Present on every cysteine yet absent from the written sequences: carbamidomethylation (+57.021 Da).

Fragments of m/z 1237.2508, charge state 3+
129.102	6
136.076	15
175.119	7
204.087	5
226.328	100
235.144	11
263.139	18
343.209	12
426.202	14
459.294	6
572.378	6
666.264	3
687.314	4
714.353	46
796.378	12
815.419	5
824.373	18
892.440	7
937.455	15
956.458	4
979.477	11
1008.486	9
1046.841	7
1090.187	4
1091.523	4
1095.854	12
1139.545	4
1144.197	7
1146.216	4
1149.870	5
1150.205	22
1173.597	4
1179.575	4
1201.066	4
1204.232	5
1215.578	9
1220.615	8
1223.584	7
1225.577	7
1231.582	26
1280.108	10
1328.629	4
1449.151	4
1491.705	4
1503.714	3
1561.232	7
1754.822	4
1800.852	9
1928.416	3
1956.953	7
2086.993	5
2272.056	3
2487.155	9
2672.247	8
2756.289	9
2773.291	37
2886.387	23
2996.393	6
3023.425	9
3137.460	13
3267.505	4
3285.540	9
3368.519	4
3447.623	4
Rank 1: VYYFNHITNASQWERPSGGSTVGGGSKN(+0.98)GQGEPAR, probability 0.90
PTMs: deamidation on N28
Theoretical neutral mass: 3708.7305 Da
Error: +0.0 ppm
Share of listed intensity explained: 55%
Bond coverage: 16 of 34
Source protein: Peptidyl-prolyl cis-trans isomerase (Pin1, B0BNL2)
Location: 22-56
Species: Rattus norvegicus
Measured neutral mass: 3708.731 Da
Residues the ladder does not order: N9-A10, S11-Q12, W13-E14, P16-V22, G23-N28, G29-E32, P33-A34
Fragment matches: 714.353 [y7] | 2773.291 [y28] | 1231.582 [prec-NH3^3] | 2886.387 [y29] | 263.139 [b2] | 824.373 [b6] | 937.455 [b7] | 136.076 [imm(Y)] | 426.202 [b3] | 3137.460 [y31] | 343.209 [y3] | 796.378 [a6] | 235.144 [a2] | 1215.578 [y13] | 2756.289 [y28-NH3] | 1800.852 [y20] | 3023.425 [y30] | 2487.155 [y25] | 2672.247 [y27] | 1956.953 [y21] | 175.119 [y1] | 1223.584 [b10] | 2996.393 [b28] | 1204.232 [y34^3] | 1149.870 [y33^3] | 3267.505 [y32-NH3] | 3447.623 [y33] | 687.314 [b5] | 1503.714 [y30-NH3^2] | 2272.056 [y23]

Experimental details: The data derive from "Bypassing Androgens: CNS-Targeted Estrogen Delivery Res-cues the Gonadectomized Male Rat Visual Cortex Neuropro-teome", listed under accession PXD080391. The sample originates from Rattus norvegicus. Proteins were subjected to digestion with trypsin. Measured on Orbitrap Exploris 480.